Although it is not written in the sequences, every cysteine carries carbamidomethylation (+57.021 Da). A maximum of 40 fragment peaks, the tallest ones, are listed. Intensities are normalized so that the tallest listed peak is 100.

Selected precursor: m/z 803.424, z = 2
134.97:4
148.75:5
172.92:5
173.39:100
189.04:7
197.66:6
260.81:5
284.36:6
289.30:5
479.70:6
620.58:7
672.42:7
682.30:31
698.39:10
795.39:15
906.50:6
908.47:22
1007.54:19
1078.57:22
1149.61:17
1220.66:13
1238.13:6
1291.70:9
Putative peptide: GSVAAAAAVLLGDMGFR
Assignment confidence: 99%
Next best: none
Chemical formula: C70H116N20O21S
Explained intensity: 48%
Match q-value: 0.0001
From protein: Folylpolyglutamate synthase (fgs, A0A0D8FXS4)
Measured neutral mass: 1604.833 Da
Order not fixed by the main ion series: G1-A4, G12-R17
Peak identities:
* 682.30 = y6+
* 908.47 = y8+
* 1078.57 = y10+
* 1007.54 = y9+
* 1149.61 = y11+
* 795.39 = y7+
* 1220.66 = y12+
* 698.39 = b9+
* 1291.70 = y13+

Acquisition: The sample was taken from Ferrimicrobium acidiphilum DSM 19497. Recorded for this sample: run type: fraction series; strain: DSM 19497; material: cells; fraction: basic reverse phase fraction 06. Digestion was done with trypsin. MS instrument: Orbitrap Fusion | fragmentation: HCD.